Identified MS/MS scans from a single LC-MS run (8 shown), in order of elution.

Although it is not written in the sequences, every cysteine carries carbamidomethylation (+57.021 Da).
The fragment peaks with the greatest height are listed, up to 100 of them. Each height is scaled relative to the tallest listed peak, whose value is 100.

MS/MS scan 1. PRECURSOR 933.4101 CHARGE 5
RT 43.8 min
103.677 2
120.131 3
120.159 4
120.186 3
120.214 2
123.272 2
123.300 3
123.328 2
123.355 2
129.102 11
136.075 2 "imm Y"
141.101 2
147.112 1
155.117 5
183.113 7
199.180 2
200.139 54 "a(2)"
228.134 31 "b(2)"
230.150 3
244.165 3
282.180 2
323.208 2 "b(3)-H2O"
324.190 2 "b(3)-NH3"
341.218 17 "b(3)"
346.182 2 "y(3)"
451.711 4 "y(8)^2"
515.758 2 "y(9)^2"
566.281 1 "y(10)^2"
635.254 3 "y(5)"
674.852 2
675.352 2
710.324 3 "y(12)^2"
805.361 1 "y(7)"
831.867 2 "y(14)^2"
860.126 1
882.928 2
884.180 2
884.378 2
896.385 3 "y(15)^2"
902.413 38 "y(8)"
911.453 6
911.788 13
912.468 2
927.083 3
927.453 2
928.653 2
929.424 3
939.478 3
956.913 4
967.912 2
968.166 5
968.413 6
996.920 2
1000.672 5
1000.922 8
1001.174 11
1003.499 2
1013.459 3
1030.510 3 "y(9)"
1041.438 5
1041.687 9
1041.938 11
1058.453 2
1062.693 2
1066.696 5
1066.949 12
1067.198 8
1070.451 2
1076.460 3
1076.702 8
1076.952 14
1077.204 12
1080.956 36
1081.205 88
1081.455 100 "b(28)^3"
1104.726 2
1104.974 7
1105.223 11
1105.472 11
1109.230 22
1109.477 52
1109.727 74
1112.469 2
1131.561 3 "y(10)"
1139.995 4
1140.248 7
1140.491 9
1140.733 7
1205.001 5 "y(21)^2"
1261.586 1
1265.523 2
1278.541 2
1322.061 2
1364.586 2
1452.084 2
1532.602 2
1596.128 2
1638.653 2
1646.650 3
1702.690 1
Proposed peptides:
1. NLIGTYMCICGPGYQRRPDGEGCVDENECQTKPGICENGR isolated at M+2 (90%)

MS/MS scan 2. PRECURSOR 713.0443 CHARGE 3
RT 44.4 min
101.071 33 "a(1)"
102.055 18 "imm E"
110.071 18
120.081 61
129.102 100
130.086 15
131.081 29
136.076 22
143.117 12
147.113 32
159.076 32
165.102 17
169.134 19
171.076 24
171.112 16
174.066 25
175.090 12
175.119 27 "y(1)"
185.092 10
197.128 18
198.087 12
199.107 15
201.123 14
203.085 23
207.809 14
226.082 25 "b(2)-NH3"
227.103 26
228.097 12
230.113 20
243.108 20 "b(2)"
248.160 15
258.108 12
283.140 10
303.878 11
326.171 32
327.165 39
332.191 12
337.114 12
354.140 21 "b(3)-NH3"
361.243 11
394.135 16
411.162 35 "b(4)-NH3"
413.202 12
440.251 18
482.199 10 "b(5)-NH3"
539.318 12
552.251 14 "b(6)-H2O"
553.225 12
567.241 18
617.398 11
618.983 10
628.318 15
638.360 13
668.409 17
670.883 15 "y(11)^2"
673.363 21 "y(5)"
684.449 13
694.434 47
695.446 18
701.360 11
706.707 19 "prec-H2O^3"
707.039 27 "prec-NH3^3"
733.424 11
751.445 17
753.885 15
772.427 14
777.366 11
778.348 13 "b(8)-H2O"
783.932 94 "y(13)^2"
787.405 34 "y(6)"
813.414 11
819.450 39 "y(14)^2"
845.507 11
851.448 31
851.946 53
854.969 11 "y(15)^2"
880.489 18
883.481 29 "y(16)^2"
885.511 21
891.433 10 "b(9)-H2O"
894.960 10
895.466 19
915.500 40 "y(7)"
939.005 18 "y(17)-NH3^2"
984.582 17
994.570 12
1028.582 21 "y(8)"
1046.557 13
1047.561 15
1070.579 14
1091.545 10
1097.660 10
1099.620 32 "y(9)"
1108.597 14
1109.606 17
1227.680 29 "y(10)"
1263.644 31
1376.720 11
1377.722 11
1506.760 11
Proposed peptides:
1. QNQGAAPEIQALKNQLQER isolated at M+1 (99%)

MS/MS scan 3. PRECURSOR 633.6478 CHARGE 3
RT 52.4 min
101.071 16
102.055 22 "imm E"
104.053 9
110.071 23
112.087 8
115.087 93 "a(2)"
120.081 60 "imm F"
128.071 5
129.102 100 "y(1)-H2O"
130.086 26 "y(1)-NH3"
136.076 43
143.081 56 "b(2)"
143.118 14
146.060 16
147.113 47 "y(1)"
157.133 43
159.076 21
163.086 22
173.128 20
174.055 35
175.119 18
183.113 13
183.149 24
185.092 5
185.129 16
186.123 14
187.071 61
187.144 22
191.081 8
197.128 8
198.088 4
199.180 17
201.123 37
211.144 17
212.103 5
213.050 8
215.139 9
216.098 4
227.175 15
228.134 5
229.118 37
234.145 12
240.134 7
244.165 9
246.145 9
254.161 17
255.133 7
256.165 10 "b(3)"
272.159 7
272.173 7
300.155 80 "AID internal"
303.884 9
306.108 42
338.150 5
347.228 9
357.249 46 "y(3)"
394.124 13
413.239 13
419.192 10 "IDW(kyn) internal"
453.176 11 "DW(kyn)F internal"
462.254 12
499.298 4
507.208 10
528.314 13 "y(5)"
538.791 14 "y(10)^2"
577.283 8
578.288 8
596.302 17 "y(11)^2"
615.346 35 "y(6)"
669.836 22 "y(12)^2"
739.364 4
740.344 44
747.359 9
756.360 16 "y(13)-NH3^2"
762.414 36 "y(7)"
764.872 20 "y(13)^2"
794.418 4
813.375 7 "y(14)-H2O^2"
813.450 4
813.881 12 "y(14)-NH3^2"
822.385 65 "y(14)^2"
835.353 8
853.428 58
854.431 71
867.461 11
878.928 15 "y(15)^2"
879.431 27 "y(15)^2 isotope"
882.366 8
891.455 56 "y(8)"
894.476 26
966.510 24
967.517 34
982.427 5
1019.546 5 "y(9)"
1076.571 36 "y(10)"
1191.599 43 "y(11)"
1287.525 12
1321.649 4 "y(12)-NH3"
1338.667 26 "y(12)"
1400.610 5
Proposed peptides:
1. AAIDW(kyn)FDGKEFSGNPIK (90%)
Precursor mass error: +0.3 ppm

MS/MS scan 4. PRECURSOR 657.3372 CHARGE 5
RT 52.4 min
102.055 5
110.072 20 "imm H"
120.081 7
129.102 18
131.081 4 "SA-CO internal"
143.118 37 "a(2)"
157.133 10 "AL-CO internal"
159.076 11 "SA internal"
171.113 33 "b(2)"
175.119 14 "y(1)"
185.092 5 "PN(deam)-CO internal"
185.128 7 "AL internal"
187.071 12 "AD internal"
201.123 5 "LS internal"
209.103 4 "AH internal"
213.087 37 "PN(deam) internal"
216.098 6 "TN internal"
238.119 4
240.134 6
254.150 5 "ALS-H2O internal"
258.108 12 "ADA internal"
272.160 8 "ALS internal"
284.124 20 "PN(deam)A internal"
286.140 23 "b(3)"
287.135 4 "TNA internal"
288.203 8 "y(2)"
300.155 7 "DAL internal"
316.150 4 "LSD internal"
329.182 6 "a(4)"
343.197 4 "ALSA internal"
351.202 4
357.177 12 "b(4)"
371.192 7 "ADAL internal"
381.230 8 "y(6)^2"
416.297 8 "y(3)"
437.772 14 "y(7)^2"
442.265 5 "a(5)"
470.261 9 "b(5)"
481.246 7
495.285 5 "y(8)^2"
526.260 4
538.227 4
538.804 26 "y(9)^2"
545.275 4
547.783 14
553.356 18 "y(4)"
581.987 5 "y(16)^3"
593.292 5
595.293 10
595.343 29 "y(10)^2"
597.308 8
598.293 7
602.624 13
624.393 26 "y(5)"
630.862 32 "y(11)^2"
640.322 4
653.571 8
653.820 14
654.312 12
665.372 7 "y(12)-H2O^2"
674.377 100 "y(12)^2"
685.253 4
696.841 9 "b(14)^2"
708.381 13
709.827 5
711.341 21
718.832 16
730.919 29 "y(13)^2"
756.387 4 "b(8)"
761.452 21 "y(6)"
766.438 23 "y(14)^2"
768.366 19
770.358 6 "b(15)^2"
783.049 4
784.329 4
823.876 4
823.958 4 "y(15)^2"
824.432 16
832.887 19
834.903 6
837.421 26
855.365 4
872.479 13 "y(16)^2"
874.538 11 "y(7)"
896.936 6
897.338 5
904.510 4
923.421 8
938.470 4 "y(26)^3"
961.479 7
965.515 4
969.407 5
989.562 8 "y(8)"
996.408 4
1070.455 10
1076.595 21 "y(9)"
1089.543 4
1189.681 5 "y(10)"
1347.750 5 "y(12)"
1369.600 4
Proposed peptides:
1. VADALTNAVAHVDDM(ox)PN(deam)ALSALSDLHAHKLR (98%)
Precursor mass error: +1.0 ppm

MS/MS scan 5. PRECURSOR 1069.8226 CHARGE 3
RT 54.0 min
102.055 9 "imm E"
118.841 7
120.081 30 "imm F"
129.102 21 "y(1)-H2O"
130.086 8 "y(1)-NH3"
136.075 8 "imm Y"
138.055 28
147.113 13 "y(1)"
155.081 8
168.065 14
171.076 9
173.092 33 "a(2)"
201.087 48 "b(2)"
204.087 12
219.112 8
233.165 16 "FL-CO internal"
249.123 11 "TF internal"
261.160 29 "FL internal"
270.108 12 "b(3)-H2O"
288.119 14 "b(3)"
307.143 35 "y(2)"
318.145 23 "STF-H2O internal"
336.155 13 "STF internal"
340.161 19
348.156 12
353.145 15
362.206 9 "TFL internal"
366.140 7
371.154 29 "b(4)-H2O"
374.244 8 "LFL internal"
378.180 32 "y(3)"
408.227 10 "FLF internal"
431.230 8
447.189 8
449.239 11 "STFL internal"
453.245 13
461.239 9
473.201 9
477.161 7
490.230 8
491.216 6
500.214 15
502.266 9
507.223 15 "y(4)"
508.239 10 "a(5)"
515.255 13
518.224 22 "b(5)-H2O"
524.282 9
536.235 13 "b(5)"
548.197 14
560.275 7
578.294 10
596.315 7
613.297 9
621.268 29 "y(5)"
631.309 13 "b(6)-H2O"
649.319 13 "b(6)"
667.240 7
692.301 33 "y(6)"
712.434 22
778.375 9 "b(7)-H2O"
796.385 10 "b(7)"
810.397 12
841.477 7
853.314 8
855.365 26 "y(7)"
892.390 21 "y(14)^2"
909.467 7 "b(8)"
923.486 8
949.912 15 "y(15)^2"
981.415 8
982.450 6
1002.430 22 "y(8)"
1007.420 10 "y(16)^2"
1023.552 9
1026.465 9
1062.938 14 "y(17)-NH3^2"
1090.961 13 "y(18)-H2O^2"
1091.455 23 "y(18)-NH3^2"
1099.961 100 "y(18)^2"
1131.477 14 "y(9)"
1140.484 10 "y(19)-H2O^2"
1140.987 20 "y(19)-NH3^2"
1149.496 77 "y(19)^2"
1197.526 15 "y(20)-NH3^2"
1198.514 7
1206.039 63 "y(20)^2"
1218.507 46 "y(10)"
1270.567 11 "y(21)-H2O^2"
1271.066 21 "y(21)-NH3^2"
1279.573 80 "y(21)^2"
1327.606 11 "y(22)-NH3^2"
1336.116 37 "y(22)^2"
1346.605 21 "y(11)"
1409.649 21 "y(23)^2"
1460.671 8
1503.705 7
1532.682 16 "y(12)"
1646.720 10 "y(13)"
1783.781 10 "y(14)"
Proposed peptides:
1. AESTFLFLVGQDDHNWKSEFYANEACK isolated at M+1 (99%)

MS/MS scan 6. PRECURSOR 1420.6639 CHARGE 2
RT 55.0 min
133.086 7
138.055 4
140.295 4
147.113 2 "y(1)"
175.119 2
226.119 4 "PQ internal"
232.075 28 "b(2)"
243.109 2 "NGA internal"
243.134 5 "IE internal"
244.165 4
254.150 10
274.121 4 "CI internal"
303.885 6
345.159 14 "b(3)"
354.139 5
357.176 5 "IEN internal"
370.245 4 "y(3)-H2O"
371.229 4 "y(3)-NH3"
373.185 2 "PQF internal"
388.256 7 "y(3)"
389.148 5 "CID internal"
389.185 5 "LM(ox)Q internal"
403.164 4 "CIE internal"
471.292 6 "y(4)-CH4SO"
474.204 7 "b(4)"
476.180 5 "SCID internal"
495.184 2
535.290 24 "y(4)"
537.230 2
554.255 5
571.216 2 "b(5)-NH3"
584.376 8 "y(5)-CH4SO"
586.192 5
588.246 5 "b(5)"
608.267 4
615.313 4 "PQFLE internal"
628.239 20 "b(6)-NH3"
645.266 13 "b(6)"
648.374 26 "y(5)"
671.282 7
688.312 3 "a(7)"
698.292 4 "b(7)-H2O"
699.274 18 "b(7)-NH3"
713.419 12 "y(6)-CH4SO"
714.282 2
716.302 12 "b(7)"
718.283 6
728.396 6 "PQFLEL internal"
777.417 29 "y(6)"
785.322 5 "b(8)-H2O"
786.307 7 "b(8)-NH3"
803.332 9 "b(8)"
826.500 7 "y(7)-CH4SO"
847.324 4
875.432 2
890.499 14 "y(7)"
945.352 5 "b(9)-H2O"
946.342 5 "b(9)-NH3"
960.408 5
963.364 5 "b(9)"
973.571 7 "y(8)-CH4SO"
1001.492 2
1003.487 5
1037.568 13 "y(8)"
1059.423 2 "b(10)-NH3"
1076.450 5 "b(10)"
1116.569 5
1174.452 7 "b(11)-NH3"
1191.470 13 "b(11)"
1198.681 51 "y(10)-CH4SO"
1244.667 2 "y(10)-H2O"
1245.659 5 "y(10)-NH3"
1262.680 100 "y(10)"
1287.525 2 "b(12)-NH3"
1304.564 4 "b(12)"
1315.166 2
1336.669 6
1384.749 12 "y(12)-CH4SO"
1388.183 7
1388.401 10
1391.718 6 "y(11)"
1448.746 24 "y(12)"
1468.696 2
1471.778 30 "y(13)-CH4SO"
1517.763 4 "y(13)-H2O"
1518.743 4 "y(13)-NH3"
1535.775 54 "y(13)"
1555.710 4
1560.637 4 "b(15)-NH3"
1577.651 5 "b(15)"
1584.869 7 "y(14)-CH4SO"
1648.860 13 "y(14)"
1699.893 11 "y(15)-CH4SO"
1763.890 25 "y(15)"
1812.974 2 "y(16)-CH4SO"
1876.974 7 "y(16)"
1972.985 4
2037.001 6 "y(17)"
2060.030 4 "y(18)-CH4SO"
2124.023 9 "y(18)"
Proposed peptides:
1. ACIENGASCIDISGEPQFLELM(ox)QLK isolated at M+1 (90%)

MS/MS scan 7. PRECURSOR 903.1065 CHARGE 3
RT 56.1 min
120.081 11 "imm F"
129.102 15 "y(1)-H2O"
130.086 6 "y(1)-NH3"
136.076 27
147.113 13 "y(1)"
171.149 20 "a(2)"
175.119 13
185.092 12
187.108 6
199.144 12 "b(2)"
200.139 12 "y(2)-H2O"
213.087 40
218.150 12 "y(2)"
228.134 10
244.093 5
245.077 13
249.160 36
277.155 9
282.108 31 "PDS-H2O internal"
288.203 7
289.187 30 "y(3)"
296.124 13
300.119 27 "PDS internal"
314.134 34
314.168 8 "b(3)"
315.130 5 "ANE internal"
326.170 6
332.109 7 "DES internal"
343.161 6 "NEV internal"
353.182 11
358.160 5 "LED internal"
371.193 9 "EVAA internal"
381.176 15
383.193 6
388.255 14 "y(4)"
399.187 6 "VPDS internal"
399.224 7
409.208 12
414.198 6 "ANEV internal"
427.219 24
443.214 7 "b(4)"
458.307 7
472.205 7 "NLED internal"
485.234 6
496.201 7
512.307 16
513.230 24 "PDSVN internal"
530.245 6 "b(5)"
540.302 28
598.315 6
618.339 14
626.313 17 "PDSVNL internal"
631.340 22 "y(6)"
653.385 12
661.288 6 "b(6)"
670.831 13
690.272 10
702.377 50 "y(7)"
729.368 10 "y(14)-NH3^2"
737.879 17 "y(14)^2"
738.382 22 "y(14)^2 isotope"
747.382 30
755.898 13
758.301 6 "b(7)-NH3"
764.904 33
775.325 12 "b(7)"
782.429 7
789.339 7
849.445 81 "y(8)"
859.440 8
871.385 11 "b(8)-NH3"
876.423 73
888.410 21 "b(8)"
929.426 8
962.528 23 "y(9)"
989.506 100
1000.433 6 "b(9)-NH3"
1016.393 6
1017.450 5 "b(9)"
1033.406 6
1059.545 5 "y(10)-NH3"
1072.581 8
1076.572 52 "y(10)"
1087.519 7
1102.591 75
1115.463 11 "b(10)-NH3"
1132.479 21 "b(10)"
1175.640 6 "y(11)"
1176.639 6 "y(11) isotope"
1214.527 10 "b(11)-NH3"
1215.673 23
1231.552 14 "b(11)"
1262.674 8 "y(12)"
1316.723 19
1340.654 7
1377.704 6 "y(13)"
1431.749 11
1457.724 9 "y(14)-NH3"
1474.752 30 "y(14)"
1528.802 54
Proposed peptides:
1. VVDESMNLEDVPDSVNLFANEVAAK isolated at M+2 (99%)

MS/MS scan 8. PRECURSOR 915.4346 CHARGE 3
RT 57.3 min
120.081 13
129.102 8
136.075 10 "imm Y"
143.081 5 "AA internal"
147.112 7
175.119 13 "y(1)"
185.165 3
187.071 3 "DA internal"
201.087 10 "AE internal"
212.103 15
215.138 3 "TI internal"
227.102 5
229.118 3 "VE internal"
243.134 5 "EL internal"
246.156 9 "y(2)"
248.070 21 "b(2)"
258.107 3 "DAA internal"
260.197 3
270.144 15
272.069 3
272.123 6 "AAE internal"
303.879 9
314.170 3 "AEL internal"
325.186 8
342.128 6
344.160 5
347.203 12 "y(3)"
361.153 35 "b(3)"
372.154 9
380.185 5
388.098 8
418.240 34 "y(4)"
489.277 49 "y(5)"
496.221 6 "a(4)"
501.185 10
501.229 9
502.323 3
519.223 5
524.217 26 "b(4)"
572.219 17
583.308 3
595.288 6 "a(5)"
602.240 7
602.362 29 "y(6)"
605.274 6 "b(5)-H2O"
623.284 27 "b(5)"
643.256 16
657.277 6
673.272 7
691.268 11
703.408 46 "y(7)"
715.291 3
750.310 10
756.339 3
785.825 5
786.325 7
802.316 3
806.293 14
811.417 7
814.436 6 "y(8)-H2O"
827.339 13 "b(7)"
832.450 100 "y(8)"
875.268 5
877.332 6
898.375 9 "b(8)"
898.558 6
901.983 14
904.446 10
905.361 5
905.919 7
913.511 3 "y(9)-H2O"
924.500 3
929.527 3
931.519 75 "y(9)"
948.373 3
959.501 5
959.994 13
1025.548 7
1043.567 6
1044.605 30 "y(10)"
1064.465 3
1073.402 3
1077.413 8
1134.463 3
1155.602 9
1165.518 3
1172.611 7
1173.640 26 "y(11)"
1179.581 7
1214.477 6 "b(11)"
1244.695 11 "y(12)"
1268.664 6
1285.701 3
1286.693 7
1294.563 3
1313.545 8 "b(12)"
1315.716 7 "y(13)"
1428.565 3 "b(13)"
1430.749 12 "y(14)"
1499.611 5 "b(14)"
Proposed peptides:
1. SCLYVGM(ox)ASDNVDAAELVETIAATAR isolated at M+1 (99%)

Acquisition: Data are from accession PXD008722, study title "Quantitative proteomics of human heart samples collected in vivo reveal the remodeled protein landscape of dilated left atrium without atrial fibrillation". Derived from Homo sapiens. Conditions of this sample: material: right atrium biopsy; clinical group: mitral valve regurgitation; fraction: 1. Digestion: trypsin. Fragmentation: HCD; instrument: Q Exactive.